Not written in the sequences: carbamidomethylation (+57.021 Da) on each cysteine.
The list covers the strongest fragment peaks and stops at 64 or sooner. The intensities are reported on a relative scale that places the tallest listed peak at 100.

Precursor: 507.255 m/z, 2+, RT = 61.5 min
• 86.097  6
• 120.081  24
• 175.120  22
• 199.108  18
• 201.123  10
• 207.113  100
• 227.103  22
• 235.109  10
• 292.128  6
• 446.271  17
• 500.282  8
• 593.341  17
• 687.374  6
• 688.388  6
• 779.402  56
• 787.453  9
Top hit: SFGEFTAVR
Reliability: 0.99
Elemental formula: C46H68N12O14
Theoretical neutral mass: 1012.4978 Da
Explained intensity: 75%
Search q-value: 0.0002
Assigned peaks:
  120.081 Imm-F
  175.120 y1
  207.113 a2
  235.109 b2
  292.128 b3
  446.271 y4
  593.341 y5
  779.402 y7

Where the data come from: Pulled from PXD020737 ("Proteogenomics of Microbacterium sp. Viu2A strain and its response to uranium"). The sample analysed here came from Microbacterium sp. Shotgun proteomics of the bacterium Microbacterium sp. Viu2A exposed to 10 µM uranyl nitrate versus an unexposed control. Cells were sampled 30 min, 4 h and 24 h after exposure, and proteins were identified against a database derived from the strain's complete genome. Sample details: strain: Viu2A. enzyme=trypsin. MS instrument: Q Exactive HF.